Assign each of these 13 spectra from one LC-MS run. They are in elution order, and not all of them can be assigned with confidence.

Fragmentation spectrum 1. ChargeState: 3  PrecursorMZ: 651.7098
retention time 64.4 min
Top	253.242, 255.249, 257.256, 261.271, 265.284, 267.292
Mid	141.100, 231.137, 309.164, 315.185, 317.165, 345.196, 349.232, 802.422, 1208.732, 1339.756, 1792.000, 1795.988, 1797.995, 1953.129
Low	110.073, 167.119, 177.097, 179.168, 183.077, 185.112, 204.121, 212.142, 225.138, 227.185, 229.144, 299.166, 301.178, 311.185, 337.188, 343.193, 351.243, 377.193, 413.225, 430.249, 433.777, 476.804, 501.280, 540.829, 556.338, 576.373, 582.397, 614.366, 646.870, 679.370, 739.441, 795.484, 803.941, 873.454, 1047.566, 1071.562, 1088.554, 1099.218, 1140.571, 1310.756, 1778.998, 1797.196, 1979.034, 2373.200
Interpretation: (+304.21)-K(+304.21)GASQAGMLAPGTR - 90%
PTMs: a TMTpro tag on the N-terminus and a TMTpro tag on K1
Bonds covered: 9 of 13
Measured neutral mass: 1952.108 Da
Annotation: y6-17(2+) (299.166); y4 (430.249); b4(2+) (476.804); y5 (501.280); b5(2+) (540.829); y6 (614.366); y8 (802.422); y9 (873.454); y11 (1088.554); b7 (1208.732); b8 (1339.756); b13 (1778.998)

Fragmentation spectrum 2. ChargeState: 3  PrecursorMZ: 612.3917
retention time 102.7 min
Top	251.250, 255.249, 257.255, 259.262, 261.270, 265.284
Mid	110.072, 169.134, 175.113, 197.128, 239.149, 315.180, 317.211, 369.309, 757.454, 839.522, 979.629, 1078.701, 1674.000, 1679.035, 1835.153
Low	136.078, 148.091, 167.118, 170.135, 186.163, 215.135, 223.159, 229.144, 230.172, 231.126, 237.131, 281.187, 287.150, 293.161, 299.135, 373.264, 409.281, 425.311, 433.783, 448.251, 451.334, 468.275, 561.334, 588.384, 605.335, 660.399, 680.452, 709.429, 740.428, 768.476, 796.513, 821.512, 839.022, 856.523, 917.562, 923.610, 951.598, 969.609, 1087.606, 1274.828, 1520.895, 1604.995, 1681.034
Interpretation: (+304.21)-K(+304.21)EIVPVLVSSR - 90%
PTMs: a TMTpro tag on the N-terminus and a TMTpro tag on K1
Bonds covered: 6 of 10
Measured neutral mass: 1834.153 Da
Annotation: b2(2+) (433.783); y4 (448.251); y5 (561.334); b5(2+) (588.384); y6 (660.399); y7-17 (740.428); y7 (757.454); y8 (856.523); y9-18 (951.598); y9 (969.609); b3 (979.629); b4 (1078.701); b6 (1274.828); prec (1835.153)

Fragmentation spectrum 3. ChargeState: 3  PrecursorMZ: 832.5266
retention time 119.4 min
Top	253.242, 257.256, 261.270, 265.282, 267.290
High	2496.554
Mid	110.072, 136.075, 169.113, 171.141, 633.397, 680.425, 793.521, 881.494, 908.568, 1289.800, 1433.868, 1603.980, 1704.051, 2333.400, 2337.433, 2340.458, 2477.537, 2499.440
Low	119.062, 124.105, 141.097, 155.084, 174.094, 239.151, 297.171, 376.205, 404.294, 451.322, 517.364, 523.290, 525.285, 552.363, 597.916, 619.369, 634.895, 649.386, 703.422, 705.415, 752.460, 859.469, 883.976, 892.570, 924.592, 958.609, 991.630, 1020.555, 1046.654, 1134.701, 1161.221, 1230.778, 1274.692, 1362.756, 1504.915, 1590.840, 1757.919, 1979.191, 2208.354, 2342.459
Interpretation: (+304.21)-VIMGAGK(+304.21)PAAVVLQTK(+304.21) - 90%
PTMs: a TMTpro tag on the N-terminus, a TMTpro tag on K7 and a TMTpro tag on K16
Bonds covered: 12 of 15
Measured neutral mass: 2494.558 Da
Annotation: y1 (451.322); b2 (517.364); y2 (552.363); b7(2+) (633.397); y3 (680.425); b4 (705.415); y4 (793.521); y5 (892.570); b13(2+) (908.568); y13(2+) (924.592); y6 (991.630); y15(2+) (1046.654); y9 (1230.778); b9 (1433.868); b10 (1504.915); b11 (1603.980); y14 (1979.191)

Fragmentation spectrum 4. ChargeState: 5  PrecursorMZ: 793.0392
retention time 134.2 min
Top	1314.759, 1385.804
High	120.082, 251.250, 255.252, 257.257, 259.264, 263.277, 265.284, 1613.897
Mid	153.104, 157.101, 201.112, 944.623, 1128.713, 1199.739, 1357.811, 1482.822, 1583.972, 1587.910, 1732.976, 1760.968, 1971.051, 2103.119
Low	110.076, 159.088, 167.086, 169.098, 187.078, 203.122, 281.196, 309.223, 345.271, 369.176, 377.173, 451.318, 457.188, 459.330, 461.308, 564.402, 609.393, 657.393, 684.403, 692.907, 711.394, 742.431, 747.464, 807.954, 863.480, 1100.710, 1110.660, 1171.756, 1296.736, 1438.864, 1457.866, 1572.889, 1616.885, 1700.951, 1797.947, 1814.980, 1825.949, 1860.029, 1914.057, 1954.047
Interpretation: (+304.21)-RVIISAPSADAPMFVMGVNQDK(+304.21)YDNS(-18.01)LK(+304.21) - 60%; else (+304.21)-RVIISAPSADAPMFVMGVNQDK(+304.21)YD(-18.01)NSLK(+304.21) - 15%; else (+304.21)-RVIISAPSADAPMFVMGVNQD(-18.01)K(+304.21)YDNSLK(+304.21) - 10%
Too few site-determining ions to place the modification firmly.
Measured neutral mass: 3960.160 Da
Annotation under the best match: immonium F (120.082); internal-AP (169.098); y1 (451.318); b1 (461.308); y2 (564.402); b11-18(2+) (684.403); internal-DK(+304.21)Y (711.394); y4 (747.464); b6 (944.623); a8 (1100.710); b8 (1128.713); b9 (1199.739); b10-18 (1296.736); b10 (1314.759); a11 (1357.811); b11 (1385.804); y7 (1457.866); y8 (1572.889); b13 (1613.897); y9 (1700.951); a14 (1732.976); b14 (1760.968); y10-17 (1797.947); y10 (1814.980); b15 (1860.029); y11 (1914.057); y12-17 (1954.047); y12 (1971.051)

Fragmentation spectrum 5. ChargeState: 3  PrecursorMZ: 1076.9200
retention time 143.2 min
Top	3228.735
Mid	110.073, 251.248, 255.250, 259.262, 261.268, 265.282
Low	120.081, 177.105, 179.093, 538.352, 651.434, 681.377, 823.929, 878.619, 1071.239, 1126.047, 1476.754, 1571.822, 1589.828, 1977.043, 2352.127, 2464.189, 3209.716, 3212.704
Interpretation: (+304.21)-C(+57.02)LQGFQLTHSLGGGTGSGMGTLLISK(+304.21) - 90%
PTMs: a TMTpro tag on the N-terminus, carbamidomethylation on C1 and a TMTpro tag on K26
Bonds covered: 8 of 25
Measured neutral mass: 3227.738 Da
Annotation: immonium H (110.073); immonium F (120.081); y2 (538.352); y3 (651.434); b12(2+) (823.929); prec-17(3+) (1071.239); b20(2+) (1126.047); b10 (1476.754); b11-18 (1571.822); b11 (1589.828); y18 (1977.043); b21 (2352.127); prec (3228.735)

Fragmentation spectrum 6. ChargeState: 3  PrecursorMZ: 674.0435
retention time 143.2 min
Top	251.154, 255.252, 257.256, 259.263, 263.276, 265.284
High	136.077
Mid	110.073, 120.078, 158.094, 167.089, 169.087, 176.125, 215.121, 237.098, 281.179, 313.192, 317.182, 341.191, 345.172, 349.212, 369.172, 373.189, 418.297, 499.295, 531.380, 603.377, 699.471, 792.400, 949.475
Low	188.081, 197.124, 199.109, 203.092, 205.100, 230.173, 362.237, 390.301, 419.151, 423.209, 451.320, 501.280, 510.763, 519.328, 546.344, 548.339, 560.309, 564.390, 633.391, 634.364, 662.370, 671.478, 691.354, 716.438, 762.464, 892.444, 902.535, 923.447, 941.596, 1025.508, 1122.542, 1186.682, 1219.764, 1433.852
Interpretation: (+304.21)-LLPALSPTMTMGTVQR - 80%
Measured neutral mass: 2019.109 Da
Annotation: y1-17 (158.094); a1 (390.301); b1 (418.297); b2 (531.380); y5 (560.309); a4 (671.478); y6 (691.354); b4 (699.471); y7 (792.400); y8 (923.447)

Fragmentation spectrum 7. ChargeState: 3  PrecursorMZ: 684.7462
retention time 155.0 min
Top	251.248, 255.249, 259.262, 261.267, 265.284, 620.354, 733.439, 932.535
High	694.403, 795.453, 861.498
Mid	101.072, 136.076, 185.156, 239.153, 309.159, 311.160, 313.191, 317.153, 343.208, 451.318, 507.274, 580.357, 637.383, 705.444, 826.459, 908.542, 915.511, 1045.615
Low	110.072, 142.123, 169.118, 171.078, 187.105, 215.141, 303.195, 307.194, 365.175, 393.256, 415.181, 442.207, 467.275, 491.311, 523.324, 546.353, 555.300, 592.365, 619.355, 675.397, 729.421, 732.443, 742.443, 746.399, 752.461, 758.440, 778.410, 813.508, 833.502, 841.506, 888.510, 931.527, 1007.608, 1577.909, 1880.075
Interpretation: (+304.21)-SDILQALVLTGGEK(+304.21) - 99%
PTMs: a TMTpro tag on the N-terminus and a TMTpro tag on K14
Bonds covered: 12 of 13
Protein: 5'-AMP-activated protein kinase subunit gamma-1 (Prkag1, G3I6J0)
Measured neutral mass: 2051.217 Da
Annotation: immonium Q (101.072); y1 (451.318); b2 (507.274); y2 (580.357); a3 (592.365); b3 (620.354); y3 (637.383); y4 (694.403); a4 (705.444); b4 (733.439); y5 (795.453); a5 (833.502); b5 (861.498); y6 (908.542); b6-17 (915.511); b6 (932.535); y7 (1007.608); b7 (1045.615)

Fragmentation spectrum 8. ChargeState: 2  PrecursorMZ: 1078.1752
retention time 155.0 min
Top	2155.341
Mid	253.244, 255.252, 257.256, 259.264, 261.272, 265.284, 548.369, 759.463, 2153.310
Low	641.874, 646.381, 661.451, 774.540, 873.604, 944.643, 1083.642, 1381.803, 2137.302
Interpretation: (+304.21)-QGGVLPNIQAVLLPK(+304.21) - 90%
PTMs: a TMTpro tag on the N-terminus and a TMTpro tag on K15
Bonds covered: 8 of 14
Measured neutral mass: 2154.336 Da
Annotation: y2 (548.369); b4 (646.381); y3 (661.451); b5 (759.463); y4 (774.540); y5 (873.604); y6 (944.643); b8 (1083.642); b11 (1381.803); prec (2155.341)

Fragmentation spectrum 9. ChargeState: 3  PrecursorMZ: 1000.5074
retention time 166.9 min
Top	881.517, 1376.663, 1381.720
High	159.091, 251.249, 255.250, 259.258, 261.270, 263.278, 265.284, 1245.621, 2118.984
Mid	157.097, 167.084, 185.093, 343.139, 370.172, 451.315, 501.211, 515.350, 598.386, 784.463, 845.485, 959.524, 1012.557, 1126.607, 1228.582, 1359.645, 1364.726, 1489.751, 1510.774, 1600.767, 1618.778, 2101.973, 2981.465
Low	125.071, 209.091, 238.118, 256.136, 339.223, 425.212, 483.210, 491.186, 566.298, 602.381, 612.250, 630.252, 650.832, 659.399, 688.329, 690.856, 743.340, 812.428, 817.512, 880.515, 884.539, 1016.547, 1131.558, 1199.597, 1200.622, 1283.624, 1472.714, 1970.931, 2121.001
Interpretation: (+304.21)-PISGWNGDNMLEPSANMPWFK(+304.21) - 99%
PTMs: a TMTpro tag on the N-terminus and a TMTpro tag on K21
Bonds covered: 17 of 20
Measured neutral mass: 2998.500 Da
Annotation: internal-PS-28 (157.097); immonium W (159.091); internal-PS (185.093); internal-PSAN (370.172); y1 (451.315); internal-PSANM (501.211); b2 (515.350); y2 (598.386); b3 (602.381); b4 (659.399); y3 (784.463); y11(2+) (812.428); b5 (845.485); y4 (881.517); b6 (959.524); y5 (1012.557); b7 (1016.547); y6 (1126.607); b8 (1131.558); b9-17 (1228.582); b9 (1245.621); b10 (1376.663); y9 (1381.720); b11-17 (1472.714); b11 (1489.751); y10 (1510.774); b12-18 (1600.767); b12 (1618.778); b16-17 (1970.931); b17-17 (2101.973); b17 (2118.984)

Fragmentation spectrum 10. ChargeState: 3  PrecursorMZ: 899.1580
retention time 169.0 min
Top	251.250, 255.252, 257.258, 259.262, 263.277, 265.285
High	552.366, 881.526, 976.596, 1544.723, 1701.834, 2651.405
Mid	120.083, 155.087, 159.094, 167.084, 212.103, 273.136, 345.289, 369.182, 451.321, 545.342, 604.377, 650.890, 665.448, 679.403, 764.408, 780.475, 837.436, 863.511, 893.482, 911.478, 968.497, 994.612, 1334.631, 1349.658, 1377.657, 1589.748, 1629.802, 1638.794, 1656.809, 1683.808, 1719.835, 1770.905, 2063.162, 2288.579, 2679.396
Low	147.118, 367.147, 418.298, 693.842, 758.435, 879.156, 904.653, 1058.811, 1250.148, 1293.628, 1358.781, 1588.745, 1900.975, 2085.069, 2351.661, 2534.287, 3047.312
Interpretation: (+304.21)-IWC(+57.02)FGPDGT(-18.01)GPNILTDITK(+304.21) - 35%; else (+304.21)-IWC(+57.02)FGPDGTGPNILT(-18.01)DITK(+304.21) - 5%; else (+304.21)-IWC(+57.02)FGPD(-18.01)GTGPNILTDITK(+304.21) - 5%
Too few site-determining ions to place the modification firmly.
Measured neutral mass: 2694.452 Da
Annotation under the best match: immonium F (120.083); immonium W (159.094); b1 (418.298); y1 (451.321); y7-18(2+) (545.342); y2 (552.366); b2 (604.377); y9-18(2+) (650.890); y3 (665.448); y10-18(2+) (679.403); y12(2+) (758.435); b3 (764.408); y4 (780.475); y5-18 (863.511); y5 (881.526); prec-17(3+) (893.482); b4 (911.478); b5 (968.497); y6-18 (976.596); y6 (994.612); a10 (1349.658); y10-17 (1358.781); b10 (1377.657); b12 (1588.745); b13-18 (1683.808); b13 (1701.834)

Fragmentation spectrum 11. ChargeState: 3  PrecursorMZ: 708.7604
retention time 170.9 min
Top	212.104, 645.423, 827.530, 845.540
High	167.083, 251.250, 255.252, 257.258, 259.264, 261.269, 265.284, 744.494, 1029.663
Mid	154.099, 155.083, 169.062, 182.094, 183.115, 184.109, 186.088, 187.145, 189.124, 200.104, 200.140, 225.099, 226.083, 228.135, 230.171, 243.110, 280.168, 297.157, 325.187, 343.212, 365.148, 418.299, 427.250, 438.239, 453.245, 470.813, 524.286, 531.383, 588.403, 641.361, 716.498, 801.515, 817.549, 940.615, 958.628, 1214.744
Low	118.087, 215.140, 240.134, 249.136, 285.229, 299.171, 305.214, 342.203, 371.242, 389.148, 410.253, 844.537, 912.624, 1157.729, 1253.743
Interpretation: (+304.21)-LLGGVTIAQGGVLPNIQAV - 99%
PTMs: a TMTpro tag on the N-terminus
Bonds covered: 13 of 18
Measured neutral mass: 2123.259 Da
Annotation: y1 (118.087); internal-PN-28 (184.109); internal-QG (186.088); internal-TI-28 (187.145); y2 (189.124); internal-AQ (200.104); internal-NI-28 (200.140); internal-PN (212.104); internal-TI (215.140); internal-NI (228.135); internal-QGG (243.110); y3-18 (299.171); cleaved tag (305.214); internal-LPN (325.187); b1 (418.299); internal-PNIQ (453.245); internal-PNIQA (524.286); b2 (531.383); b3 (588.403); y6 (641.361); b4 (645.423); a5 (716.498); b5 (744.494); a6 (817.549); b6-18 (827.530); b6 (845.540); b7-18 (940.615); b7 (958.628); b8 (1029.663); b9 (1157.729); b10 (1214.744); b11-18 (1253.743)

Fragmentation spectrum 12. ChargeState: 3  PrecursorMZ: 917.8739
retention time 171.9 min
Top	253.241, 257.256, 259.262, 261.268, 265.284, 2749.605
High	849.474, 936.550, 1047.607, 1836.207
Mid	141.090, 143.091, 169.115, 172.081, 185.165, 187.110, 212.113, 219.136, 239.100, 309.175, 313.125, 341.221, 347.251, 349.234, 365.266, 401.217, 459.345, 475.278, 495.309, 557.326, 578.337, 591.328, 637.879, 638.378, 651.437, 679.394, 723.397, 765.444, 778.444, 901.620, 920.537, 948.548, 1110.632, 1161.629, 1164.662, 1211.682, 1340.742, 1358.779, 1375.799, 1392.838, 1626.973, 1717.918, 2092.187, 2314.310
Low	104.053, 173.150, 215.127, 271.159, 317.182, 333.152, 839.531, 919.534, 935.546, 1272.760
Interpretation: (+304.21)-VFSPNVVNLTLVDLPGMTK(+304.21)V - 90%
PTMs: a TMTpro tag on the N-terminus and a TMTpro tag on K19
Bonds covered: 8 of 19
Measured neutral mass: 2750.600 Da
Annotation: immonium M (104.053); b3 (638.378); y3 (651.437); y4-17 (765.444); b5 (849.474); y6-17 (919.534); y6 (936.550); b6 (948.548); b7 (1047.607); y8 (1164.662); b10-17 (1358.779); b10 (1375.799)

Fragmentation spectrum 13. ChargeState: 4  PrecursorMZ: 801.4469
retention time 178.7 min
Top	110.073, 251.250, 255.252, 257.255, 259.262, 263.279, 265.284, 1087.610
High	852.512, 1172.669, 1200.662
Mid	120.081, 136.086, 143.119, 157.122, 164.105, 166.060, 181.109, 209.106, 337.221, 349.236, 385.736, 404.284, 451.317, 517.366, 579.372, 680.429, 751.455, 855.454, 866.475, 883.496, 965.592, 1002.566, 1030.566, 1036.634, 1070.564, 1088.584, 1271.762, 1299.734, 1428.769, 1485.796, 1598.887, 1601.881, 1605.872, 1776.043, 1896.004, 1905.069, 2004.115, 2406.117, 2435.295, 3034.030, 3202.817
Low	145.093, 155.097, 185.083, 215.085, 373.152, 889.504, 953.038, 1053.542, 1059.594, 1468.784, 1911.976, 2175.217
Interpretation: none found
Measured neutral mass: 3201.758 Da

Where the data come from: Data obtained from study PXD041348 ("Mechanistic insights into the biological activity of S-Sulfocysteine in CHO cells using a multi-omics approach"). The specimen is from Cricetulus griseus. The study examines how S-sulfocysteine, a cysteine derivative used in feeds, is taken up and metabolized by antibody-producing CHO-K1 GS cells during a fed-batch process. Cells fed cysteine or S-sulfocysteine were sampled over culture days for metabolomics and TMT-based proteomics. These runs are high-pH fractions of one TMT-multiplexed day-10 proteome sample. The sample was digested using trypsin. The instrument was timsTOF Pro.